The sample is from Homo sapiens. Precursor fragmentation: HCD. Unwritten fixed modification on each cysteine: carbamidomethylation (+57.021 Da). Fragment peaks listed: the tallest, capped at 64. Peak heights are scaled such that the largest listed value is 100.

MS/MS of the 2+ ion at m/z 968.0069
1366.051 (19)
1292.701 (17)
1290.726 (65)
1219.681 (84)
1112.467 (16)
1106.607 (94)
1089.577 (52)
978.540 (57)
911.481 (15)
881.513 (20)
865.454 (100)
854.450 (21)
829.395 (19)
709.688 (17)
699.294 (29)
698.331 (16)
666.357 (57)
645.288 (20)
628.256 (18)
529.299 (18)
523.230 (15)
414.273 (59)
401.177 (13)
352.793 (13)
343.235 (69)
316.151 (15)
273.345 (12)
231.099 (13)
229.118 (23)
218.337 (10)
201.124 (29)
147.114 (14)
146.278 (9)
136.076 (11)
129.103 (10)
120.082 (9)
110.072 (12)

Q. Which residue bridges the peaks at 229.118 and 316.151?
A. Gap 87.033: serine (S), residue mass 87.032.

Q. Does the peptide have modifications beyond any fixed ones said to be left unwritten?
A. Negative.

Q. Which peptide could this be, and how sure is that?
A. DLSSNQAIQIAQHDAPVK
Match probability: 99%

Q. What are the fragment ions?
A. 110.072 H immonium, 129.103 y(1)-H2O, 147.114 y(1), 201.124 a(2), 229.118 b(2), 316.151 b(3), 343.235 y(3), 401.177 int SNQA, 414.273 y(4), 529.299 y(5), 628.256 b(6)-NH3, 645.288 b(6), 666.357 y(6), 699.294 b(7)-NH3, 865.454 y(8), 978.540 y(9), 1089.577 y(10)-NH3, 1106.607 y(10), 1219.681 y(11), 1290.726 y(12)